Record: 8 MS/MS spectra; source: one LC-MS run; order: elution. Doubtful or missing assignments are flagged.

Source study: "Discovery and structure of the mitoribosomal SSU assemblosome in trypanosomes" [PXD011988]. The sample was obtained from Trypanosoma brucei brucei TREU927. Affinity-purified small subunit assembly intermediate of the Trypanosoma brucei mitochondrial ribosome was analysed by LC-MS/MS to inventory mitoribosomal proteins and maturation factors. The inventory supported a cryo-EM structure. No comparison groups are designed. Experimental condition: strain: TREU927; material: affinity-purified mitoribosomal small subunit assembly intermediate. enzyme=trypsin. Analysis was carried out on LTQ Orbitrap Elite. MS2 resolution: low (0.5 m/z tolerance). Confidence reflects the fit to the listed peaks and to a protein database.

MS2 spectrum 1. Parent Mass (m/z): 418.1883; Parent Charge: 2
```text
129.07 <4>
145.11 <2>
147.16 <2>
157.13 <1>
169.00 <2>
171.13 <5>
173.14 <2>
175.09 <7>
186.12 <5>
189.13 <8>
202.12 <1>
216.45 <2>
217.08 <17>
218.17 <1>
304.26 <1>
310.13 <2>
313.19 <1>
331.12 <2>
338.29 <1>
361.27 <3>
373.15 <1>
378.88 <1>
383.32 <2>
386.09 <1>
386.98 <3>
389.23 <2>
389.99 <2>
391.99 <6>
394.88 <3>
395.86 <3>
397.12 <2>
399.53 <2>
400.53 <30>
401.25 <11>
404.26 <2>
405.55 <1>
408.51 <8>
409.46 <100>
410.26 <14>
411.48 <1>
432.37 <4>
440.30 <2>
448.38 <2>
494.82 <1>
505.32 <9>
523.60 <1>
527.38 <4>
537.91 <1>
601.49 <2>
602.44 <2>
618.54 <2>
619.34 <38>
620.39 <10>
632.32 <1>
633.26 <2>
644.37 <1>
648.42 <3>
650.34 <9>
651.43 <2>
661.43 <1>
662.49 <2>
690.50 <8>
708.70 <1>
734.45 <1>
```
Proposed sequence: TDNSGWR, probability 65% / another sequence or form, probability 35%
Marked peaks:
```text
129.07 <4> (unknown)
145.11 <2> (unknown)
147.16 <2> (unknown)
157.13 <1> (unknown)
169.00 <2> (unknown)
171.13 <5> (unknown)
173.14 <2> (unknown)
175.09 <7> (y1)
186.12 <5> (unknown)
189.13 <8> (a2)
202.12 <1> (unknown)
216.45 <2> (unknown)
217.08 <17> (b2)
218.17 <1> (unknown)
304.26 <1> (unknown)
310.13 <2> (unknown)
313.19 <1> (unknown)
331.12 <2> (unknown)
338.29 <1> (unknown)
361.27 <3> (y2)
373.15 <1> (unknown)
378.88 <1> (unknown)
383.32 <2> (unknown)
386.09 <1> (unknown)
386.98 <3> (unknown)
389.23 <2> (unknown)
389.99 <2> (unknown)
391.99 <6> (unknown)
394.88 <3> (unknown)
395.86 <3> (unknown)
397.12 <2> (unknown)
399.53 <2> (unknown)
400.53 <30> (unknown)
401.25 <11> (y3-NH3 or b4-NH3)
404.26 <2> (unknown)
405.55 <1> (unknown)
408.51 <8> (unknown)
409.46 <100> (precursor-H2O^2)
410.26 <14> (unknown)
411.48 <1> (unknown)
432.37 <4> (unknown)
440.30 <2> (unknown)
448.38 <2> (unknown)
494.82 <1> (unknown)
505.32 <9> (y4)
523.60 <1> (unknown)
527.38 <4> (unknown)
537.91 <1> (unknown)
601.49 <2> (unknown)
602.44 <2> (unknown)
618.54 <2> (unknown)
619.34 <38> (y5)
620.39 <10> (y5 13C)
632.32 <1> (unknown)
633.26 <2> (unknown)
644.37 <1> (unknown)
648.42 <3> (unknown)
650.34 <9> (unknown)
651.43 <2> (unknown)
661.43 <1> (unknown)
662.49 <2> (unknown)
690.50 <8> (unknown)
708.70 <1> (unknown)
734.45 <1> (unknown)
```

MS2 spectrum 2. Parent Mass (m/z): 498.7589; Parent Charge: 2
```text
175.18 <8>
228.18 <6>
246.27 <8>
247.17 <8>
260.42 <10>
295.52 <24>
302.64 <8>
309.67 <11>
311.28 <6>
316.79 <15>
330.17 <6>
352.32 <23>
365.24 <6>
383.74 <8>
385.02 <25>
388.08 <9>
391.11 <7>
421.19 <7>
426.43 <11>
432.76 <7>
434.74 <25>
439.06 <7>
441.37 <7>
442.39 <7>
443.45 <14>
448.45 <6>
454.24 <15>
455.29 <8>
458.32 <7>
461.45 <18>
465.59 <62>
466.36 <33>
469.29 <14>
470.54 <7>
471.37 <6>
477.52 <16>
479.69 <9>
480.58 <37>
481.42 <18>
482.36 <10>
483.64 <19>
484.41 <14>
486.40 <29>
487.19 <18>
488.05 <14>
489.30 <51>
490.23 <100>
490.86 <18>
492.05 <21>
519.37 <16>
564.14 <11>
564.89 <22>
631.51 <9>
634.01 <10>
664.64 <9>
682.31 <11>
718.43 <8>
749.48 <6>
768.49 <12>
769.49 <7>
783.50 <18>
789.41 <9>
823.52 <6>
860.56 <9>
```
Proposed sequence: none found

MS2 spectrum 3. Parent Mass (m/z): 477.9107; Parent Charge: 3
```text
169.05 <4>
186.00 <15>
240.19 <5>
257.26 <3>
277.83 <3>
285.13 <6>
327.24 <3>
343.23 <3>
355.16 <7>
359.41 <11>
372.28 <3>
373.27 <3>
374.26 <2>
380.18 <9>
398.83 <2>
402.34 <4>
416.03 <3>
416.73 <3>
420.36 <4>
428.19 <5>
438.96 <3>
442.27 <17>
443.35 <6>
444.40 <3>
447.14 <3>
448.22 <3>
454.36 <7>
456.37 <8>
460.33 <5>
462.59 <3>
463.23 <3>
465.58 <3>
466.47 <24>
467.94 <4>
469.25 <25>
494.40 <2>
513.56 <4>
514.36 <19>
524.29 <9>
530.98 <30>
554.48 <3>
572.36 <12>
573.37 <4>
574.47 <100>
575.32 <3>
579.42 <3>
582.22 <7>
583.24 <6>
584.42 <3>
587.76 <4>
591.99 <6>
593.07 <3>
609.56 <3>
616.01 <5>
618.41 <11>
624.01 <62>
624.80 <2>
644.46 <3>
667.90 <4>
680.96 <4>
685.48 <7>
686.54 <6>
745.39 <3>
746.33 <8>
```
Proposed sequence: ANVSEQREETLR, probability 95%
Marked peaks:
```text
169.05 <4> (unknown)
186.00 <15> (b2)
240.19 <5> (unknown)
257.26 <3> (unknown)
277.83 <3> (unknown)
285.13 <6> (b3)
327.24 <3> (unknown)
343.23 <3> (unknown)
355.16 <7> (unknown)
359.41 <11> (unknown)
372.28 <3> (unknown)
373.27 <3> (unknown)
374.26 <2> (unknown)
380.18 <9> (unknown)
398.83 <2> (unknown)
402.34 <4> (unknown)
416.03 <3> (unknown)
416.73 <3> (unknown)
420.36 <4> (unknown)
428.19 <5> (unknown)
438.96 <3> (unknown)
442.27 <17> (unknown)
443.35 <6> (unknown)
444.40 <3> (unknown)
447.14 <3> (unknown)
448.22 <3> (unknown)
454.36 <7> (unknown)
456.37 <8> (unknown)
460.33 <5> (unknown)
462.59 <3> (unknown)
463.23 <3> (unknown)
465.58 <3> (unknown)
466.47 <24> (y7^2)
467.94 <4> (unknown)
469.25 <25> (unknown)
494.40 <2> (unknown)
513.56 <4> (unknown)
514.36 <19> (unknown)
524.29 <9> (unknown)
530.98 <30> (y8^2)
554.48 <3> (unknown)
572.36 <12> (unknown)
573.37 <4> (unknown)
574.47 <100> (y9^2)
575.32 <3> (unknown)
579.42 <3> (unknown)
582.22 <7> (unknown)
583.24 <6> (unknown)
584.42 <3> (unknown)
587.76 <4> (unknown)
591.99 <6> (unknown)
593.07 <3> (unknown)
609.56 <3> (unknown)
616.01 <5> (unknown)
618.41 <11> (unknown)
624.01 <62> (y10^2)
624.80 <2> (unknown)
644.46 <3> (unknown)
667.90 <4> (unknown)
680.96 <4> (unknown)
685.48 <7> (unknown)
686.54 <6> (unknown)
745.39 <3> (unknown)
746.33 <8> (unknown)
```

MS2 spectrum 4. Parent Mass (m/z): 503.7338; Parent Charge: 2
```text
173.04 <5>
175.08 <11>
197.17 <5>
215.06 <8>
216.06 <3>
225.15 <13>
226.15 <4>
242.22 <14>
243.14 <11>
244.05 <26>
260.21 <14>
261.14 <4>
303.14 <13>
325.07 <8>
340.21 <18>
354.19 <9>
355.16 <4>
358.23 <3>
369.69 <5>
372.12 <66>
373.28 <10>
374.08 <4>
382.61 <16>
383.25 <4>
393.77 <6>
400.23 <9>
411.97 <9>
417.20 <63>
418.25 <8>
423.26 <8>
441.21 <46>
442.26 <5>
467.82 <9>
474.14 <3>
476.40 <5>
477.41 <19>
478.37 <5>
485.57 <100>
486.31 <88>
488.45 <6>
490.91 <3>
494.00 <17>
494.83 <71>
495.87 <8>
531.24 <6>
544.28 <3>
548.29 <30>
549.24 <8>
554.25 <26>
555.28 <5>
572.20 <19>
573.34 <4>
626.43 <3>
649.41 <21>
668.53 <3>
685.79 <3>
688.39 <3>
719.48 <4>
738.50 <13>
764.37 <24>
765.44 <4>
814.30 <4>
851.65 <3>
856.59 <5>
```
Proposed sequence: ELDTMNQR, probability 98%
Marked peaks:
```text
173.04 <5> (unknown)
175.08 <11> (y1)
197.17 <5> (unknown)
215.06 <8> (a2)
216.06 <3> (unknown)
225.15 <13> (b2-H2O)
226.15 <4> (unknown)
242.22 <14> (unknown)
243.14 <11> (b2)
244.05 <26> (unknown)
260.21 <14> (unknown)
261.14 <4> (unknown)
303.14 <13> (y2)
325.07 <8> (unknown)
340.21 <18> (b3-H2O)
354.19 <9> (unknown)
355.16 <4> (unknown)
358.23 <3> (b3)
369.69 <5> (unknown)
372.12 <66> (unknown)
373.28 <10> (unknown)
374.08 <4> (unknown)
382.61 <16> (y6^2)
383.25 <4> (unknown)
393.77 <6> (unknown)
400.23 <9> (y3-NH3)
411.97 <9> (unknown)
417.20 <63> (y3)
418.25 <8> (y3 13C)
423.26 <8> (unknown)
441.21 <46> (b4-H2O)
442.26 <5> (b4-H2O 13C)
467.82 <9> (unknown)
474.14 <3> (unknown)
476.40 <5> (unknown)
477.41 <19> (unknown)
478.37 <5> (unknown)
485.57 <100> (unknown)
486.31 <88> (unknown)
488.45 <6> (unknown)
490.91 <3> (unknown)
494.00 <17> (unknown)
494.83 <71> (precursor-H2O^2)
495.87 <8> (unknown)
531.24 <6> (y4-NH3)
544.28 <3> (unknown)
548.29 <30> (y4)
549.24 <8> (y4 13C)
554.25 <26> (unknown)
555.28 <5> (unknown)
572.20 <19> (b5-H2O)
573.34 <4> (b5-H2O 13C)
626.43 <3> (unknown)
649.41 <21> (y5)
668.53 <3> (unknown)
685.79 <3> (unknown)
688.39 <3> (unknown)
719.48 <4> (unknown)
738.50 <13> (unknown)
764.37 <24> (y6)
765.44 <4> (y6 13C)
814.30 <4> (b7-H2O)
851.65 <3> (unknown)
856.59 <5> (unknown)
```

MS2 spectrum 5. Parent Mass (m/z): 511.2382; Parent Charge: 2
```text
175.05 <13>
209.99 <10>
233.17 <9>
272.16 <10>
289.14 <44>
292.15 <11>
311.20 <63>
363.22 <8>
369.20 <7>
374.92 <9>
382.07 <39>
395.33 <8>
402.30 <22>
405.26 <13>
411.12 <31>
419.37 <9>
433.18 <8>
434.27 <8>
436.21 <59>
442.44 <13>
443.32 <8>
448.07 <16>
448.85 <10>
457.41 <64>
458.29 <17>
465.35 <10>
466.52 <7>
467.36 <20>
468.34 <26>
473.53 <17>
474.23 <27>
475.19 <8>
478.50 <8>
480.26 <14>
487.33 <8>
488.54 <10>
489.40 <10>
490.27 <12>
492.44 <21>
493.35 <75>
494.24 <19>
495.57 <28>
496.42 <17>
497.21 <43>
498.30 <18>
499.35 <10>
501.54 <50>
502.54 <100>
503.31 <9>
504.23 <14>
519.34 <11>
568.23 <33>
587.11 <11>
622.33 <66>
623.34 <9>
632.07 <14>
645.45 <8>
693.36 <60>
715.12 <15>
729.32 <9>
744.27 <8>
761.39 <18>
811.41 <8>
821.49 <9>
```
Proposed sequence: EAQADAFNR, probability 90%
Marked peaks:
```text
175.05 <13> (y1)
209.99 <10> (unknown)
233.17 <9> (unknown)
272.16 <10> (y2-NH3)
289.14 <44> (y2)
292.15 <11> (unknown)
311.20 <63> (b3-H2O)
363.22 <8> (unknown)
369.20 <7> (unknown)
374.92 <9> (unknown)
382.07 <39> (unknown)
395.33 <8> (unknown)
402.30 <22> (unknown)
405.26 <13> (unknown)
411.12 <31> (y7^2)
419.37 <9> (unknown)
433.18 <8> (unknown)
434.27 <8> (unknown)
436.21 <59> (y3)
442.44 <13> (unknown)
443.32 <8> (unknown)
448.07 <16> (unknown)
448.85 <10> (unknown)
457.41 <64> (unknown)
458.29 <17> (unknown)
465.35 <10> (unknown)
466.52 <7> (unknown)
467.36 <20> (unknown)
468.34 <26> (unknown)
473.53 <17> (unknown)
474.23 <27> (unknown)
475.19 <8> (unknown)
478.50 <8> (unknown)
480.26 <14> (unknown)
487.33 <8> (unknown)
488.54 <10> (unknown)
489.40 <10> (unknown)
490.27 <12> (y4-NH3)
492.44 <21> (unknown)
493.35 <75> (unknown)
494.24 <19> (unknown)
495.57 <28> (unknown)
496.42 <17> (unknown)
497.21 <43> (b5-H2O)
498.30 <18> (b5-H2O 13C)
499.35 <10> (unknown)
501.54 <50> (unknown)
502.54 <100> (precursor-H2O^2)
503.31 <9> (unknown)
504.23 <14> (unknown)
519.34 <11> (unknown)
568.23 <33> (b6-H2O)
587.11 <11> (unknown)
622.33 <66> (y5)
623.34 <9> (y5 13C)
632.07 <14> (unknown)
645.45 <8> (unknown)
693.36 <60> (y6)
715.12 <15> (unknown)
729.32 <9> (unknown)
744.27 <8> (unknown)
761.39 <18> (unknown)
811.41 <8> (unknown)
821.49 <9> (y7)
```

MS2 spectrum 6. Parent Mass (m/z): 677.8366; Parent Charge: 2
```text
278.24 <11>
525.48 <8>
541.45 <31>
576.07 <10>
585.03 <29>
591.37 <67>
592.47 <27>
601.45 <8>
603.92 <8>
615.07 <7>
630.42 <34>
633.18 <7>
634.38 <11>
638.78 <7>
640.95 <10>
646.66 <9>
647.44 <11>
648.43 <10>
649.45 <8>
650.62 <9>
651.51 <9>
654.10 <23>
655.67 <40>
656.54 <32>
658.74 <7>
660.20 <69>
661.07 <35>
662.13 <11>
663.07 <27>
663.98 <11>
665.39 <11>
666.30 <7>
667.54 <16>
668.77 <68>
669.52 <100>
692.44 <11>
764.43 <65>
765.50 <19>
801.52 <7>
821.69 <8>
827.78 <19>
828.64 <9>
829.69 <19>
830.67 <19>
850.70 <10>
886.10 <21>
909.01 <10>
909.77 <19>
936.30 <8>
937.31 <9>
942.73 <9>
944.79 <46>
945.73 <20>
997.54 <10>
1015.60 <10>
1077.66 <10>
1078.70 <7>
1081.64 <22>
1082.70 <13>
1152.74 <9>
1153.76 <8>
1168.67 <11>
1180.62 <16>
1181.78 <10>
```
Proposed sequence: unassigned

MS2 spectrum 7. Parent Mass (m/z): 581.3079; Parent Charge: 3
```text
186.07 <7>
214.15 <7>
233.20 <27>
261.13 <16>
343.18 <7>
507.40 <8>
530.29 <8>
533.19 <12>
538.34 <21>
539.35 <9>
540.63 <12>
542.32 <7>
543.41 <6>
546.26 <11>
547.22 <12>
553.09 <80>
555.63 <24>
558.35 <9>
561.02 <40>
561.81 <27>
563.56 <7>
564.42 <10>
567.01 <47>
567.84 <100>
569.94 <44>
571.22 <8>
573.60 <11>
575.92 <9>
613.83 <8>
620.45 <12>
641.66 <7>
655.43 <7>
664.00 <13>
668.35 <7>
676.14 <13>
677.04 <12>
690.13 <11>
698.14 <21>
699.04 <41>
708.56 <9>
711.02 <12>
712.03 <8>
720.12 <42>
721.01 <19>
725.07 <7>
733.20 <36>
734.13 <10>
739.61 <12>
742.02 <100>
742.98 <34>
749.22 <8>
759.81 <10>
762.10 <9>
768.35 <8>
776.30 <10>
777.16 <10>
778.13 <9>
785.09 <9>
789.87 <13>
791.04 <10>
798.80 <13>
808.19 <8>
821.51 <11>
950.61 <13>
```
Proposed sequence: unidentified

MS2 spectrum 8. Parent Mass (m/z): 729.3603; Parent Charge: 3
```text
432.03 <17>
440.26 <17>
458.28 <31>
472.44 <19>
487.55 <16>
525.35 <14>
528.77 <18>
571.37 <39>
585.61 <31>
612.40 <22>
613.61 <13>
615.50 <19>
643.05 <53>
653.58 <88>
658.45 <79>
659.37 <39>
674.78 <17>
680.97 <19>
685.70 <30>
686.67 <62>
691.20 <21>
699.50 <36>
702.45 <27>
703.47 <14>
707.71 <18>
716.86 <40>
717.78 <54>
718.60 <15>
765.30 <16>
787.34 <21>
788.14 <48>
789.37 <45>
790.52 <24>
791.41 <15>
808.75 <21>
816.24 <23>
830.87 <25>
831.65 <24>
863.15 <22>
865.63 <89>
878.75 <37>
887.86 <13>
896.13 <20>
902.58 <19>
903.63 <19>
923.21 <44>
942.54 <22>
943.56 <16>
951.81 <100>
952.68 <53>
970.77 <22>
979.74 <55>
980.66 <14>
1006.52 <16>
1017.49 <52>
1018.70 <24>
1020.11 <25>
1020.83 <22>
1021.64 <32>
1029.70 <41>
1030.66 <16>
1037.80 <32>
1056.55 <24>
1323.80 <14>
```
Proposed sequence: no confident match